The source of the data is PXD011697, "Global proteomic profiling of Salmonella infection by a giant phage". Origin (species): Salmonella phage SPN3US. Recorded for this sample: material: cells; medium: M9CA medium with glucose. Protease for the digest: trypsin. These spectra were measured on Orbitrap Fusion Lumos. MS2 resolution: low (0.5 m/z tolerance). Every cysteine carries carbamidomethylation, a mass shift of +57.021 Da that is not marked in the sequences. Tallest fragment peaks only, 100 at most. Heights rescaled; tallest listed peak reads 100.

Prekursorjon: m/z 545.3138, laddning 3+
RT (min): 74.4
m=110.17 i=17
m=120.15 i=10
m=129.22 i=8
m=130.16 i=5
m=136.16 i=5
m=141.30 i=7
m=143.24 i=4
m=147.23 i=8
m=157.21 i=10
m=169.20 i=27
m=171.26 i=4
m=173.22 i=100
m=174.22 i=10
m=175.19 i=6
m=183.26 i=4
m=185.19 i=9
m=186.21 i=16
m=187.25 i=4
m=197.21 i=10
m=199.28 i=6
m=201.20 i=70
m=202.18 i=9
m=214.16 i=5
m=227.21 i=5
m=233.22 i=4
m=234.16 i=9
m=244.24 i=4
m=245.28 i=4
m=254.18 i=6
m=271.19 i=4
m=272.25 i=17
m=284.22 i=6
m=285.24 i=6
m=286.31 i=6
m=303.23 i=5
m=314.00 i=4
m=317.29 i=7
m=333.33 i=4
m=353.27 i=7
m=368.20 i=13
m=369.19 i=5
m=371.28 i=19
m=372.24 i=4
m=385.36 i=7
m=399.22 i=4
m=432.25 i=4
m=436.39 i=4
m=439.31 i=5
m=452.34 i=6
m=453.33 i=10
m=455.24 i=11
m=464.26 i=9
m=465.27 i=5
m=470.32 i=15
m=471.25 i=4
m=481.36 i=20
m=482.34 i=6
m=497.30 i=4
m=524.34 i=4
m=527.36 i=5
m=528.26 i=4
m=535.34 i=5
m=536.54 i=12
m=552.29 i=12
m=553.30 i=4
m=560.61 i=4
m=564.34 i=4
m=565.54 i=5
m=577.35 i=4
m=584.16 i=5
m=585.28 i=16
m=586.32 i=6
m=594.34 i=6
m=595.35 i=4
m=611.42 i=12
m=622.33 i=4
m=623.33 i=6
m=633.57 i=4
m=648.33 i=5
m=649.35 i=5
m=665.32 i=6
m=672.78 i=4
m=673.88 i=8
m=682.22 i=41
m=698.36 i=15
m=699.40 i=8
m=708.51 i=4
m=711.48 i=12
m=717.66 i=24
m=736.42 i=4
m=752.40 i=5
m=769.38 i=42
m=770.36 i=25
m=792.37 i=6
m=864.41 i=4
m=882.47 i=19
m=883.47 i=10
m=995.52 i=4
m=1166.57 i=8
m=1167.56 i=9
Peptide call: SLAPVGNLIALDVHSK (prob. 0.99)
Theoretical neutral mass: 1632.9199 Da | Error: -0.2 ppm | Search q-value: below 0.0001 | Stretches of unproven order: S1-L2, G6-N7
Ions assigned: 147.23 -> y1 | 234.16 -> y2 | 371.28 -> y3 | 186.21 -> y3(2+) | 470.32 -> y4 | 585.28 -> y5 | 698.36 -> y6 | 769.38 -> y7 | 882.47 -> y8 | 995.52 -> y9 | 1166.57 -> y11 | 633.57 -> y12(2+) | 682.22 -> y13(2+) | 455.24 -> y13(3+) | 717.66 -> y14(2+) | 201.20 -> b2 | 272.25 -> b3 | 185.19 -> b4(2+) | 453.33 -> y4-17 | 254.18 -> b3-18 | 622.33 -> b7-17 | 173.22 -> a2 | 244.24 -> a3 | 110.17 -> H immonium | 372.24 -> y3 M+1 | 471.25 -> y4 M+1 | 586.32 -> y5 M+1 | 699.40 -> y6 M+1 | 770.36 -> y7 M+1 | 883.47 -> y8 M+1